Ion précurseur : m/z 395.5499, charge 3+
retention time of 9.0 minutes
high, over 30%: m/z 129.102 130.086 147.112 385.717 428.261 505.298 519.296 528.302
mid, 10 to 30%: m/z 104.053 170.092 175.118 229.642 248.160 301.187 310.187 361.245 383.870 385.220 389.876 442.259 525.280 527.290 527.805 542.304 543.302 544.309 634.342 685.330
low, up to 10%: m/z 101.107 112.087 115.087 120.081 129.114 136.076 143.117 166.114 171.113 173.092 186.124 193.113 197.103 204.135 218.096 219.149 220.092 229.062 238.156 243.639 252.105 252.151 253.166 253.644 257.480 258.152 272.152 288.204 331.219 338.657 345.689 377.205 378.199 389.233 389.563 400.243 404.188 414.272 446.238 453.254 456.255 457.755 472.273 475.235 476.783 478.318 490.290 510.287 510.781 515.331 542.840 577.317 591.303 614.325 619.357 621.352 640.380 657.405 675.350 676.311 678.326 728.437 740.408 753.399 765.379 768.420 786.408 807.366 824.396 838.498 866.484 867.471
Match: KKYMGSELTK
Estimated probability: 99%
Molecular formula: C52H89N13O16S
Theoretical neutral mass: 1183.6271 Da
Bonds covered: 8 of 9
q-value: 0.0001
Organism: Akkermansia muciniphila
Order not shown by the fragments: none
Marked peaks:
a1+	101.11
immonium M	104.05
b2++	129.10
y1-NH3+	130.09
immonium Y	136.08
y1+	147.11
y2+	248.16
y3+	361.25
parent-NH3+++	389.88
b7-NH3++	404.19
y4-H2O+	472.27
y4+	490.29
y5+	577.32
y6+	634.34
b6-NH3+	678.33
y7+	765.38
b7-NH3+	807.37
b7+	824.40

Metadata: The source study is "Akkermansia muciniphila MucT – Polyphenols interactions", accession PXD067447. Sample species: Akkermansia muciniphila ATCC BAA-835. Recorded for this sample: strain: MucT (ATCC BAA-835); material: cells; medium: basal medium; treatment: vehicle control; time: 21 h. The digestion used trypsin. MS instrument: Orbitrap Exploris 480 | fragmentation: HCD.